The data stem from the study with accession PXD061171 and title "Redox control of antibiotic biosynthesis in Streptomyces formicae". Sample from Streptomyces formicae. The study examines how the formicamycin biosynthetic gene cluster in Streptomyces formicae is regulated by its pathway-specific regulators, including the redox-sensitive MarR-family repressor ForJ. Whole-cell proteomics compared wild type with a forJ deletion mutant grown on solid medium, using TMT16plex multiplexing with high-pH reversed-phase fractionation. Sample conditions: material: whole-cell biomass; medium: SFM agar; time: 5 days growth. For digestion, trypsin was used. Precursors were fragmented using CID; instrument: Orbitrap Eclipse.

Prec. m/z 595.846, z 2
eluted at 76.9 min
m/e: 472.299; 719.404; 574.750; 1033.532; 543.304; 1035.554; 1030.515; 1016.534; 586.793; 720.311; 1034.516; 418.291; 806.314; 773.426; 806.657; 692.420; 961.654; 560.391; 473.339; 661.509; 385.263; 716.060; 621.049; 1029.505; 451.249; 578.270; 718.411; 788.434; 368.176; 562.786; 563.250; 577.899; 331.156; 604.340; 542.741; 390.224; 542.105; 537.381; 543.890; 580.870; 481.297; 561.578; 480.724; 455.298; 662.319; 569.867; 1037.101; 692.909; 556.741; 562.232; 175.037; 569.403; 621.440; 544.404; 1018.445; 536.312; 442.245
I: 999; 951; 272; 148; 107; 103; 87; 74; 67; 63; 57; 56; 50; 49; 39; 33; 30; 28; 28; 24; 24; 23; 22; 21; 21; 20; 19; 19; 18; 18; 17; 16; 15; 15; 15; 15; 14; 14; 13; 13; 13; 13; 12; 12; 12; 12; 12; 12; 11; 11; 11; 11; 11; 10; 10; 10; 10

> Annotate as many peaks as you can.
385.263 [y3] | 472.299 [y4] | 418.291 [b1] | 719.404 [b3] | 1016.534 [b6] | 788.434 [b4-18]

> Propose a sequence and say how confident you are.
[TMTpro]-LWDSPLR
Confidence in the match: strong
Not ruled out: -

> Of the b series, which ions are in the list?
b1, b3 and b6.

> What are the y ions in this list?
y3 and y4.

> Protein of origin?
Glutathione hydrolase proenzyme (KY5_6696, A0A291QJS0), residues 527 to 533.

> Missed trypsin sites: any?
No site was missed.